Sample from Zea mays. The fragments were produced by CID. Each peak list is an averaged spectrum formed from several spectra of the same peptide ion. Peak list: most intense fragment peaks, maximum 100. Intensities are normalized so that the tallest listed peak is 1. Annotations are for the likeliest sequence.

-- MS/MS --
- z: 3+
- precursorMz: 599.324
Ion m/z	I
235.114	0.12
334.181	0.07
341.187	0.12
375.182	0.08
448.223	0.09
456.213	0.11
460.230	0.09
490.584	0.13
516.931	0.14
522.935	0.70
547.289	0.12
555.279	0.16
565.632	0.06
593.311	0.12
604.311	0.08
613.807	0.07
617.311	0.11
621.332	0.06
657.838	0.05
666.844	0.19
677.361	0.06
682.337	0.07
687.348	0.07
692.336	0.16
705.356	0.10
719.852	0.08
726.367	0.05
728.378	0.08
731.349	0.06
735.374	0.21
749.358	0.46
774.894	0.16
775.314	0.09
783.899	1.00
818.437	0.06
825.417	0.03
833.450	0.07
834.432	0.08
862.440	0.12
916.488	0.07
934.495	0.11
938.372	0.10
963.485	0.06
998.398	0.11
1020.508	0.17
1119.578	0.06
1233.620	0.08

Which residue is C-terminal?
That is lysine (K).

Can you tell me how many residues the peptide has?
The peptide is 17 residues long.

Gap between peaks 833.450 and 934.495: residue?
A difference of 101.045 is observed; it matches threonine (T), residue mass 101.048.

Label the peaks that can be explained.
341.187 = y3, 456.213 = y4, 555.279 = y5, 692.336 = y6, 749.358 = y7, 375.182 = y7 2+, 862.440 = y8, 963.485 = y9, 1020.508 = y10, 1119.578 = y11, 1233.620 = y12, 617.311 = y12 2+, 666.844 = y13 2+, 735.374 = y14 2+, 490.584 = y14 3+, 783.899 = y15 2+, 522.935 = y15 3+, 565.632 = y16 3+, 677.361 = b6, 833.450 = b8, 934.495 = b9, 621.332 = b12 2+, 728.378 = b14 2+, 825.417 = b16 2+, 731.349 = y7-H2O, 657.838 = y13-H2O 2+, 726.367 = y14-H2O 2+, 774.894 = y15-H2O 2+, 916.488 = b9-H2O, 593.311 = p-H2O 3+, 235.114 = internal PH, 334.181 = internal PHV, 448.223 = internal PHVN, 547.289 = internal PHVNV, 604.311 = internal PHVNVG

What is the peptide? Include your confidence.
TKPHVNVGTLGHVDHGK (0.99)